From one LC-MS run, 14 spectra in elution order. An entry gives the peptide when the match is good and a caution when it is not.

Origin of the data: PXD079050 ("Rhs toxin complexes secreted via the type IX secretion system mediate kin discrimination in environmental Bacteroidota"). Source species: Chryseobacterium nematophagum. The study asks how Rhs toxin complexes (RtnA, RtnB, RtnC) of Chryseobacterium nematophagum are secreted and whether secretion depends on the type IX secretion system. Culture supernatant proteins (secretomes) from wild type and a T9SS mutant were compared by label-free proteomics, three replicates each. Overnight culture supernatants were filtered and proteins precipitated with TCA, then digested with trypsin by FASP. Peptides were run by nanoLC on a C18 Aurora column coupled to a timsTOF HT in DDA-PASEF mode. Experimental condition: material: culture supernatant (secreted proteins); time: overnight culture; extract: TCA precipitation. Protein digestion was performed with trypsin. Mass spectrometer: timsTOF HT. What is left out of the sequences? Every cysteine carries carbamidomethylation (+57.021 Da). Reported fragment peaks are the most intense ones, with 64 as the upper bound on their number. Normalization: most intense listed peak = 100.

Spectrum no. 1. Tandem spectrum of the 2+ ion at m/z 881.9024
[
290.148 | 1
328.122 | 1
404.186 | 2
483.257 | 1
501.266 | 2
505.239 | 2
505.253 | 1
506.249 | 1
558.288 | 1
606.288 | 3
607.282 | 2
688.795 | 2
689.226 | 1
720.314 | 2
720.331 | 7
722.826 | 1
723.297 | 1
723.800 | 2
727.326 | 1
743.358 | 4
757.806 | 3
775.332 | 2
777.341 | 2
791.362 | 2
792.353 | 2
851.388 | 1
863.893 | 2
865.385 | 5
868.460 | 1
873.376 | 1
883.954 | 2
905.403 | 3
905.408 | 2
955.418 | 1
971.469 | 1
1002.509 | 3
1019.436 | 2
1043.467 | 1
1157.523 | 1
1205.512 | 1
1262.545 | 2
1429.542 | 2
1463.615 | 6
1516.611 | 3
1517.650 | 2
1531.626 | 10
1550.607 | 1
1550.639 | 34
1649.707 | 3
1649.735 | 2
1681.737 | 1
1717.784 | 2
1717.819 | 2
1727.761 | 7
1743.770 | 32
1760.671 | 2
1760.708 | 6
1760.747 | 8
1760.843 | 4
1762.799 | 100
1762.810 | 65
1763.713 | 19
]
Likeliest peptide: IVSSNGGQ[+0.9840]NNANTTNDR [fairly confident]
Matched peaks:
- y2, 290.148
- y3, 404.186
- b5-H2O, 483.257
- b5, 501.266
- y4, 505.239
- b6, 558.288
- y5, 606.288
- y13^2+, 688.795
- y6, 720.331
- y14-H2O^2+, 723.297
- y14-NH3^2+, 723.800
- b8-NH3, 727.326
- y7, 791.362
- precursor-NH3^2+, 873.376
- y8, 905.408
- b10-NH3, 955.418
- y9, 1019.436
- b11, 1043.467
- b12, 1157.523
- y11, 1205.512
- y12, 1262.545
- y14, 1463.615
- y15, 1550.639
- y16, 1649.707
- precursor, 1762.799

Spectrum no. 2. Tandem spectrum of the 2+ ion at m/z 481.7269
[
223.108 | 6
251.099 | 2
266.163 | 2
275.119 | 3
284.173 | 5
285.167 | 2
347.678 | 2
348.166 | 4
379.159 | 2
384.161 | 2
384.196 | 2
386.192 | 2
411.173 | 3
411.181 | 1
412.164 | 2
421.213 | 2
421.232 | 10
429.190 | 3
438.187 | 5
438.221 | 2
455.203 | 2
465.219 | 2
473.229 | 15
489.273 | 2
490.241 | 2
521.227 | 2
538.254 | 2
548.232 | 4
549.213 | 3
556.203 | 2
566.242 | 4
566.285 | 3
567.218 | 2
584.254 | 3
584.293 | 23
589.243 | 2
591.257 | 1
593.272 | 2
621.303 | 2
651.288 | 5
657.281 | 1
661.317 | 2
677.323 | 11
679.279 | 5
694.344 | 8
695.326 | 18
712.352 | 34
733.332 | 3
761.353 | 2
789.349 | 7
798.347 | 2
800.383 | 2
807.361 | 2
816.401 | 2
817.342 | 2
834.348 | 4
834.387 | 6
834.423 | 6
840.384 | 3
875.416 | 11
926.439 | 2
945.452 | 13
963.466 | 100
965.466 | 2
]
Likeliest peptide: SYQYHHK [confident]
Matched peaks:
- a2, 223.108
- b2, 251.099
- y2-H2O, 266.163
- y2, 284.173
- y5-NH3^2+, 348.166
- b3, 379.159
- y3, 421.232
- int. QYH, 429.190
- int. YHH, 438.187
- int. QYHH, 566.242
- y4-H2O, 566.285
- y4, 584.293
- a5, 651.288
- b5, 679.279
- y5-NH3, 695.326
- y5, 712.352
- b6-H2O, 798.347
- y6, 875.416

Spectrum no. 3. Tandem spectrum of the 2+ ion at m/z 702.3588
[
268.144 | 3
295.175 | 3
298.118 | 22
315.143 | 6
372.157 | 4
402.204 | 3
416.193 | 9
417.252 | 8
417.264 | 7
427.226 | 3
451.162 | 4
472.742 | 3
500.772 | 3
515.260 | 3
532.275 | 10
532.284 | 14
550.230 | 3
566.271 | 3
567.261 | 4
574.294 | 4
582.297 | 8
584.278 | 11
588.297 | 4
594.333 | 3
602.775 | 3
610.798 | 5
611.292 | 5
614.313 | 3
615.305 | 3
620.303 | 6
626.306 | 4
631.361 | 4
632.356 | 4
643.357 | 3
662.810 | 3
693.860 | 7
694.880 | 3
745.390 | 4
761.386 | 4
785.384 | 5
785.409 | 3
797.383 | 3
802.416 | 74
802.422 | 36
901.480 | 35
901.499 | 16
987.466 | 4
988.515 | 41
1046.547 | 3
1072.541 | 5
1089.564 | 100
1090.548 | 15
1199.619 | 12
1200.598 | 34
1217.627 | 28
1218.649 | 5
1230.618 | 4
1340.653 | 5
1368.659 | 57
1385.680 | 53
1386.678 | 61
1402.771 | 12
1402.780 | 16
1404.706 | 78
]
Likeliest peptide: WQTSVGNVDNKR [confident]
Matched peaks:
- b2-NH3, 298.118
- b2, 315.143
- b3, 416.193
- y3, 417.252
- y4-NH3, 515.260
- y4, 532.284
- b5-H2O, 584.278
- b11^2+, 615.305
- y5, 631.361
- y6, 745.390
- y7-NH3, 785.384
- y7, 802.416
- y8, 901.480
- b9, 987.466
- y9, 988.515
- y10-NH3, 1072.541
- y10, 1089.564
- y11-H2O, 1199.619
- y11-NH3, 1200.598
- y11, 1217.627

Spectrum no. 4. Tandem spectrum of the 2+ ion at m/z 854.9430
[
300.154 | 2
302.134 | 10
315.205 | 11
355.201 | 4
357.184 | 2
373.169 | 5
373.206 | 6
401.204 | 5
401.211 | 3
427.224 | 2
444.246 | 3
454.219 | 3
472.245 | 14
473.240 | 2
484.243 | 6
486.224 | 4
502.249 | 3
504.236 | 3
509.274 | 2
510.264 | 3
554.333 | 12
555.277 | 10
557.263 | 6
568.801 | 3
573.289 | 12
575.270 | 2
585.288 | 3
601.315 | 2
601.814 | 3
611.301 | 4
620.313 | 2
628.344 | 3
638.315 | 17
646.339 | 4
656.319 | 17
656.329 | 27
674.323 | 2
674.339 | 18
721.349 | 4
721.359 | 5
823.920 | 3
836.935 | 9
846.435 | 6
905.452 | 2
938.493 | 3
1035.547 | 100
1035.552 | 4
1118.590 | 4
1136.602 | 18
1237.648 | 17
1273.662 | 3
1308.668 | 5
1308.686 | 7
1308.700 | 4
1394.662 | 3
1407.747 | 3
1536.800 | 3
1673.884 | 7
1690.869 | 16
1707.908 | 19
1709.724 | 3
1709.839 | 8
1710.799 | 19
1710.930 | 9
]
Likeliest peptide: TAEVATTPATT[-18.0106]EPAAPAK [doubtful]; or TAEVATTPAT[-18.0106]TEPAAPAK [doubtful]; or TAEVATTPATTE[-18.0106]PAAPAK [doubtful]
Matched peaks, assuming the first:
- int. AEV, 300.154
- b3, 302.134
- y3, 315.205
- a4, 373.206
- b4, 401.204
- a5, 444.246
- b5, 472.245
- y11-H2O^2+, 509.274
- y6, 554.333
- b6-H2O, 555.277
- y12^2+, 568.801
- b6, 573.289
- y14-NH3^2+, 646.339
- b7-H2O, 656.329
- b7, 674.339
- precursor-NH3^2+, 846.435
- y10, 938.493
- y11, 1035.547
- y12-H2O, 1118.590
- y12, 1136.602
- y13, 1237.648
- y14, 1308.686
- b15, 1394.662
- y15, 1407.747
- y16, 1536.800

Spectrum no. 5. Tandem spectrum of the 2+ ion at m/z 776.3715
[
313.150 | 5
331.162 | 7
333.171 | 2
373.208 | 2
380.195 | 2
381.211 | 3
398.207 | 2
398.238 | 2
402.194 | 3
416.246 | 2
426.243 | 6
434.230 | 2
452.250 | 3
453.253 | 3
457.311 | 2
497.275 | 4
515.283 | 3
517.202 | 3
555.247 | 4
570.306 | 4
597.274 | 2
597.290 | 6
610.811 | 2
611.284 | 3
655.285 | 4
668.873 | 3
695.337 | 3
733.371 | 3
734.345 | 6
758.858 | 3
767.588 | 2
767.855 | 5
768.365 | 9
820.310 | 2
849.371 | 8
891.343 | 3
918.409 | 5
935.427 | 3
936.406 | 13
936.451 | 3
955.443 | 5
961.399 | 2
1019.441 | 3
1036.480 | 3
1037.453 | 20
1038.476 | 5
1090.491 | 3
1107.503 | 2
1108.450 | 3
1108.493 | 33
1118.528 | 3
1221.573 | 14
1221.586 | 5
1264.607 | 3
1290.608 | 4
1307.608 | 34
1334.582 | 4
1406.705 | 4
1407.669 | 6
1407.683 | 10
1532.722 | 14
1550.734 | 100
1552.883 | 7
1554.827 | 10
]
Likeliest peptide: GSVSLATSDHYTN[+0.9840]AK [confident]
Matched peaks:
- b4-H2O, 313.150
- b4, 331.162
- y3, 333.171
- int. SLAT, 373.208
- b5-H2O, 426.243
- y4, 434.230
- b6-H2O, 497.275
- b6, 515.283
- int. DHYT, 517.202
- y5, 597.290
- y11^2+, 611.284
- y13-H2O^2+, 695.337
- y6, 734.345
- precursor-NH3^2+, 767.855
- y7, 849.371
- y8-H2O, 918.409
- y8, 936.406
- b10, 955.443
- y9-H2O, 1019.441
- y9, 1037.453
- y10-H2O, 1090.491
- y10, 1108.493
- b11, 1118.528
- y11, 1221.573
- y12-H2O, 1290.608
- b13, 1334.582
- y13, 1407.669

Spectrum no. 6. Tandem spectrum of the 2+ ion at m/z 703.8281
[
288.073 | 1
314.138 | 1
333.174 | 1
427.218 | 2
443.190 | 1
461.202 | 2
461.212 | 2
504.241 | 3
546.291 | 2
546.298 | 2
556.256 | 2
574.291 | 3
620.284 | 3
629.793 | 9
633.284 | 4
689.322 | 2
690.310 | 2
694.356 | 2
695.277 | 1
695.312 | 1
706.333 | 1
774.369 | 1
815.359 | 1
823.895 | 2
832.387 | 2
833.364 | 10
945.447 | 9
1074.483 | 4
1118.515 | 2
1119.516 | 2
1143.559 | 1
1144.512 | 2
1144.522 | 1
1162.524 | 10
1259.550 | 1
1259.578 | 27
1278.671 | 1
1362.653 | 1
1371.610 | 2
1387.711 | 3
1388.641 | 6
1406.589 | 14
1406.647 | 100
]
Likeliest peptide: FPSEIEAEGNGQ[+0.9840]K [leaning]; or FPSEIEAEGN[+0.9840]GQK [doubtful]
Matched peaks, assuming the first:
- y3, 333.174
- int. PSEI, 427.218
- b4-H2O, 443.190
- b4, 461.202
- y5, 504.241
- a5, 546.291
- b5, 574.291
- y6, 633.284
- precursor-NH3^2+, 695.312
- b7, 774.369
- y8-H2O, 815.359
- y8, 833.364
- b10, 1074.483
- y11-H2O, 1144.512
- y11, 1162.524
- y12, 1259.578
- precursor, 1406.647

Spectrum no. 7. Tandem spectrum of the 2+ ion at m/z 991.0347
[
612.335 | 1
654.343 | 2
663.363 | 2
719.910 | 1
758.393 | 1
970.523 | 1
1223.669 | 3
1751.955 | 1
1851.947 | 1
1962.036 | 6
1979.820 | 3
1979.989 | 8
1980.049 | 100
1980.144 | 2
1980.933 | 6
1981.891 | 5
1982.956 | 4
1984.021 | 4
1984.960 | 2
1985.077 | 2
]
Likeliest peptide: LDVTN[+0.9840]LTPGVHAVHIHEK [tentative]; or LDVTNLTPGVHAVHIHEK via the M+1 peak [doubtful]
Matched peaks, assuming the first:
- y11^2+, 612.335
- y12-NH3^2+, 654.343
- y5, 663.363
- b7, 758.393
- y8, 970.523
- y11, 1223.669

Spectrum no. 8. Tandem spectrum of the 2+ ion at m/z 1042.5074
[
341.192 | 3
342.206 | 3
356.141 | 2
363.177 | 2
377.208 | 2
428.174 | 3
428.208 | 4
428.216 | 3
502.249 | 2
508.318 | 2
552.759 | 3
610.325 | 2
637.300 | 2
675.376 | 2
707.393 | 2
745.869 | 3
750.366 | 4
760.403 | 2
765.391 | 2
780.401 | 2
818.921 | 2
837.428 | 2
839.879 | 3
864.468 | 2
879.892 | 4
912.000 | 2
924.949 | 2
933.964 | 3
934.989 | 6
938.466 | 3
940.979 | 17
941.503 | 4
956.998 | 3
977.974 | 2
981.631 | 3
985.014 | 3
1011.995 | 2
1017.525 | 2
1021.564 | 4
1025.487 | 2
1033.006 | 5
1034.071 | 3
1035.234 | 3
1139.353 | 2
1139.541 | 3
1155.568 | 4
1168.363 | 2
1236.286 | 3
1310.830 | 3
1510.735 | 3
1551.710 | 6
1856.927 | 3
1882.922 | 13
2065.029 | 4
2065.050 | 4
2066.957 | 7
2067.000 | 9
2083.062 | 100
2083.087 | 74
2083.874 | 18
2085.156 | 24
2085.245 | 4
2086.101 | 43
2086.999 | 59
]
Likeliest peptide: unknown

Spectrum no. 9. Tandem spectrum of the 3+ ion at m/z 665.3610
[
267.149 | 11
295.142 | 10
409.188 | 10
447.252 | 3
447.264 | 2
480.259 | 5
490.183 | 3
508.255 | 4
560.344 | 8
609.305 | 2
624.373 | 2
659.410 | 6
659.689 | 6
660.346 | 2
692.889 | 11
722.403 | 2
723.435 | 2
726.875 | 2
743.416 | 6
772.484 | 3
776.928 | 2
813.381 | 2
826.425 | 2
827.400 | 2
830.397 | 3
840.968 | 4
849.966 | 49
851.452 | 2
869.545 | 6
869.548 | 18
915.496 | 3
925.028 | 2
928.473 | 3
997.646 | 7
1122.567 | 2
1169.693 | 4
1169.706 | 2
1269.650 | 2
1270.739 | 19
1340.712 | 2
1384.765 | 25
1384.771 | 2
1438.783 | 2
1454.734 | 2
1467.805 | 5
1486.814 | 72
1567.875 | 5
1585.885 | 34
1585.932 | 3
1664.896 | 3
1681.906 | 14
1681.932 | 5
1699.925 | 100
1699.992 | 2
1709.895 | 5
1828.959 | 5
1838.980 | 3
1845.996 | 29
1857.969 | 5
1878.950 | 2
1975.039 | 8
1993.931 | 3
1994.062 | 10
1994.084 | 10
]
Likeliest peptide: FFNVTNTGDKPLVLSNVK via the M+1 peak [fairly confident]
Matched peaks:
- a2, 267.149
- b2, 295.142
- b3, 409.188
- y4, 447.252
- a4, 480.259
- b4, 508.255
- y5, 560.344
- b5, 609.305
- int. PLVLSN, 624.373
- y6, 659.410
- y13^2+, 692.889
- y14^2+, 743.416
- y7, 772.484
- y16-H2O^2+, 840.968
- y16^2+, 849.966
- y8, 869.545
- y9, 997.646
- y11, 1169.693
- y12, 1270.739
- y13, 1384.771
- y14-H2O, 1467.805
- y15-NH3, 1567.875
- y16-NH3, 1681.906
- b17-H2O, 1828.959
- y17, 1845.996

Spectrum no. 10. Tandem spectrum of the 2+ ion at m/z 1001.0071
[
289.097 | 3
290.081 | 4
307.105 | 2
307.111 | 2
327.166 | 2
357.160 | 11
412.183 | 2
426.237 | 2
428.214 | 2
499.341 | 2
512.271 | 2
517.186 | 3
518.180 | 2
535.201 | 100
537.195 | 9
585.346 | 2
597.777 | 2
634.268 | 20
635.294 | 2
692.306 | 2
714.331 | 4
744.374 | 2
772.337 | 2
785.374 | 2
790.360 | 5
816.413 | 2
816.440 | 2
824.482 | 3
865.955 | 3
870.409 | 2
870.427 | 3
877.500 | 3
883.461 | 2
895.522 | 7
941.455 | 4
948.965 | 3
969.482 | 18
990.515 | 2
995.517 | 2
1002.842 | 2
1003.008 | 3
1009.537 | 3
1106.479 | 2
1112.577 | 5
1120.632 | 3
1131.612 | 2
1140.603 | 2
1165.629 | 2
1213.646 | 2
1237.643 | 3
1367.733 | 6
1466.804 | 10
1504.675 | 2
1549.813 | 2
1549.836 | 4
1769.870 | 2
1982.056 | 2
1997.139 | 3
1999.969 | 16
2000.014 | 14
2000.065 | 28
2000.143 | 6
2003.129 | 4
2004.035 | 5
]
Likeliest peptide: TLIVAPQTAGCVGVVPMQC [fairly confident]
Matched peaks:
- y2-H2O, 289.097
- y2-NH3, 290.081
- y2, 307.105
- int. PQT, 327.166
- int. PMQ, 357.160
- y4-H2O, 517.186
- y4-NH3, 518.180
- y4, 535.201
- y5, 634.268
- y7, 790.360
- b8, 824.482
- b9, 895.522
- y10, 1106.479
- b11, 1112.577
- b14, 1367.733
- b15, 1466.804

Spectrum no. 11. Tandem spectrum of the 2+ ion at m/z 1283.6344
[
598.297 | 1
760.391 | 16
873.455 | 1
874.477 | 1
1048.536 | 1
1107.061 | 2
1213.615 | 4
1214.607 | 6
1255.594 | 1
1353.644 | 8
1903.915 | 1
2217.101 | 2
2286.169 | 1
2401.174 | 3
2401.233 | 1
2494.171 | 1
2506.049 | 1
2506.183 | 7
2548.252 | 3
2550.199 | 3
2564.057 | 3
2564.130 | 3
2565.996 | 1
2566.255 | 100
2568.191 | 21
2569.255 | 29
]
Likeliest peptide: SHCIAEVEKDAIPENLPPLTADF [fairly confident]
Matched peaks:
- y7, 760.391
- y8, 873.455
- b19-H2O^2+, 1048.536
- y11, 1213.615
- b12, 1353.644
- b17, 1903.915
- b21, 2286.169
- b22, 2401.174
- precursor, 2566.255

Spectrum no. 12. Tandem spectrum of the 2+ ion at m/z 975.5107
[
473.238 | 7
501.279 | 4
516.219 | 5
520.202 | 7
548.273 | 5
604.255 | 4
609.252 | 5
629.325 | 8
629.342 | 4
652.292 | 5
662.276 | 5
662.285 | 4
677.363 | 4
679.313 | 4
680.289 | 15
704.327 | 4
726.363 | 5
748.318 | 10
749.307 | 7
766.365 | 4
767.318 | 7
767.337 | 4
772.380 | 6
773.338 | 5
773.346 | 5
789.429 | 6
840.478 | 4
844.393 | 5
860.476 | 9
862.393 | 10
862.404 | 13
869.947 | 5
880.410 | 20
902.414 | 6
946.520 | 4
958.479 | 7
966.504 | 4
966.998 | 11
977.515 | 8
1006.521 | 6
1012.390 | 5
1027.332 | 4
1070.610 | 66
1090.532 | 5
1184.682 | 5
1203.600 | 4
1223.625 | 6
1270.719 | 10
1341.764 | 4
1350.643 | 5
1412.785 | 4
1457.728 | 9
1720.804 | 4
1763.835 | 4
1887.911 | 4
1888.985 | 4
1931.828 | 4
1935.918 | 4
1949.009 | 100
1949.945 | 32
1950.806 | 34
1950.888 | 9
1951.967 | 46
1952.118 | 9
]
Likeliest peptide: YGN[+0.9840]TTAASIPIALSEAIEK [fairly confident]
Matched peaks:
- b5-H2O, 520.202
- b6, 609.252
- a7, 652.292
- b7-H2O, 662.276
- b7, 680.289
- b8-H2O, 749.307
- b8, 767.318
- y7, 789.429
- y8, 860.476
- b9-H2O, 862.393
- b9, 880.410
- precursor-H2O^2+, 966.504
- precursor-NH3^2+, 966.998
- y10, 1070.610
- b11, 1090.532
- y12, 1270.719
- y13, 1341.764
- y14, 1412.785

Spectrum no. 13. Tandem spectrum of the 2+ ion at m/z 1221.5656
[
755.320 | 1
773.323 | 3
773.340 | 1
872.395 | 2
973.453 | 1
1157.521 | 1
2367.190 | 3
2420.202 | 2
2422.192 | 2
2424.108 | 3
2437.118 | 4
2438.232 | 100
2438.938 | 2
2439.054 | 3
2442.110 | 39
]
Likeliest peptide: AGGMGDQGVVTSPDAFSQFWNAAK via the M+1 peak [tentative]
Matched peaks:
- b9-H2O, 755.320
- b9, 773.323
- b10, 872.395
- b11, 973.453
- b13, 1157.521

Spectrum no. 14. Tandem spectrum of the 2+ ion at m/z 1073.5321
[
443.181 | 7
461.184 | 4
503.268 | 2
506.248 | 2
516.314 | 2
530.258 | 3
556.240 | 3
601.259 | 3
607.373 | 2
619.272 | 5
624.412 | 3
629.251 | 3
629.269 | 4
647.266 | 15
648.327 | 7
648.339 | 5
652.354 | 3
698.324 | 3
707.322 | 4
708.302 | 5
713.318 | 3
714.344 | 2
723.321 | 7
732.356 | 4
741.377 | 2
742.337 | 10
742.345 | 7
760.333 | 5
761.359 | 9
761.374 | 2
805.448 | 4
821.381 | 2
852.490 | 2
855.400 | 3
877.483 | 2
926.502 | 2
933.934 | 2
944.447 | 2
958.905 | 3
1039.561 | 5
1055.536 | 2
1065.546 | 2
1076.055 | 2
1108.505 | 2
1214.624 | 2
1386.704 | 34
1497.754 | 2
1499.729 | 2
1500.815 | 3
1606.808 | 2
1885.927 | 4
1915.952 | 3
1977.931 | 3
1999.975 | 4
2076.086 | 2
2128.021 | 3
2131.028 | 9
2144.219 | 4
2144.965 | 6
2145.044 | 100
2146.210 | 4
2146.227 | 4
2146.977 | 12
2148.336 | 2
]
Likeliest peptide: ETTQ[+0.9840]WLPSYYAAFAQIQK [confident]
Matched peaks:
- b4-H2O, 443.181
- b4, 461.184
- y4, 516.314
- int. TQ[+0.9840]WL, 530.258
- a5, 619.272
- b5-H2O, 629.251
- b5, 647.266
- b6-H2O, 742.337
- y7, 805.448
- b8, 944.447
- y9, 1039.561
- y12, 1386.704
- y16, 1915.952
- b17, 1999.975